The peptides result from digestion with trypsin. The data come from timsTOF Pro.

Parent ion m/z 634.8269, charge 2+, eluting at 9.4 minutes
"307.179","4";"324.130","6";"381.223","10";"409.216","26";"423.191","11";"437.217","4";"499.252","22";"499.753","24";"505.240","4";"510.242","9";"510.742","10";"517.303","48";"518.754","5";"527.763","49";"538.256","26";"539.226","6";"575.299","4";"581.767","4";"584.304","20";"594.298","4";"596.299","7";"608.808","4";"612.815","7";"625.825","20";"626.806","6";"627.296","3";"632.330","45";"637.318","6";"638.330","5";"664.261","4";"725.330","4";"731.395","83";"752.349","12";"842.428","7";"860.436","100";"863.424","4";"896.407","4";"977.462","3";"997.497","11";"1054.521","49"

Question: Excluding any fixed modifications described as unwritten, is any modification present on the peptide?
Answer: Nope.

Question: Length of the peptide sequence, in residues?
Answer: 12 residues in total.

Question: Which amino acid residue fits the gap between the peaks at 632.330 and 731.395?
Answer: The separation is 99.065, consistent with valine (V) at residue mass 99.068.

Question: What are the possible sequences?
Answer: TIGHEVDGSVVR (99%)

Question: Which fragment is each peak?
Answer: [(324.130, "internal-GHE"), (381.223, "a4+"), (409.216, "b4+"), (423.191, "internal-GHEV"), (499.252, "y9++"), (499.753, "y9++ iso1"), (517.303, "y5+"), (518.754, "y10-H2O++"), (527.763, "y10++"), (538.256, "b5+"), (575.299, "y11-H2O++"), (584.304, "y11++"), (625.825, "p-H2O++"), (632.330, "y6+"), (637.318, "b6+"), (731.395, "y7+"), (752.349, "b7+"), (842.428, "y8-H2O+"), (860.436, "y8+"), (896.407, "b9+"), (977.462, "b10-H2O+"), (997.497, "y9+"), (1054.521, "y10+")]

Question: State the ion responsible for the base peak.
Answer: At m/z 860.436 the ion is y8+, which denotes the last 8 residues (EVDGSVVR), charge 1+.

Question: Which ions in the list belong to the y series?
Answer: y5, y6, y7, y8, y9, y10 and y11.

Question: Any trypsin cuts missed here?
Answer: No missed sites.